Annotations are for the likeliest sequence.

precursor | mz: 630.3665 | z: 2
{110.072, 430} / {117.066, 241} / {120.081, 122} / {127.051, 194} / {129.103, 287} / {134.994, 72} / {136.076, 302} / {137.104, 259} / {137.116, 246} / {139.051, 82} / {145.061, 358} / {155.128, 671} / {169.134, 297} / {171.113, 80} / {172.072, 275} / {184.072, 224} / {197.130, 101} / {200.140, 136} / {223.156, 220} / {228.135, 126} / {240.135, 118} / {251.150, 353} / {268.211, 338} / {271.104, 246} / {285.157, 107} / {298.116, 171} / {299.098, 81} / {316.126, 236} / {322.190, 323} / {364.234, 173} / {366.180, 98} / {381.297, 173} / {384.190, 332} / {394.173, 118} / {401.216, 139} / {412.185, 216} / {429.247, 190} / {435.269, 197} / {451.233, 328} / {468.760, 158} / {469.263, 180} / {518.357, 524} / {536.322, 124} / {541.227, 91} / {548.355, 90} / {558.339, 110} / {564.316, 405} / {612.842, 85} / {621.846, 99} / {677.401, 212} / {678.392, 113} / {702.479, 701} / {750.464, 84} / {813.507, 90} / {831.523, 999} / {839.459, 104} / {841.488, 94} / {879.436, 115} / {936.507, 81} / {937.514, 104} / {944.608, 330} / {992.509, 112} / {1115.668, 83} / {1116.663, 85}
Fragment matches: y1 +K(+8.01) (155.128), y2 +I (268.211), y3 +I (381.297), y4 +H (518.357), y6 +AI (702.479), y7 +E (831.523), y8 +L (944.608), y10 +GN (1115.668), y10++ (558.339), b2 +GS (145.061), b4 +GN (316.126), b9 (879.436), b10 +I (992.509), y1-H2O (137.116), y7-H2O (813.507), b2-H2O (127.051), b3-H2O (184.072), b4-H2O (298.116), b4-NH3 (299.098), b5-NH3 (412.185), b6-NH3 (541.227), a2 (117.066), parent-NH3++ (621.846), internal GN (172.072), internal NL-CO (200.140), internal IH-CO (223.156), internal NL (228.135), internal IH (251.150), internal GNL (285.157), internal AIH (322.190), internal IHI (364.234), internal EAIH (451.233), immonium H (110.072), y10 isotope (1116.663)
Hits:
* GSGNLEAIHIIK(+8.01) (prob. 99%)
Modifications: a heavy SILAC label on K12 | Chemical formula: C49[13C]6H94N14[15N]2O17 | Intensity explained: 65% | Bond coverage: 8 of 11 | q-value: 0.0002 | Organism: Homo sapiens | Residues the ladder does not order: G1-S2, G3-N4, A7-I8

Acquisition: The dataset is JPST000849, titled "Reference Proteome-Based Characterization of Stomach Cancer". This one is from Homo sapiens. The sample: strain: SNU-16; material: cells; health: stomach cancer; fraction: fraction 6. The proteins underwent trypsin digestion. Instrument and fragmentation method: Q Exactive, HCD.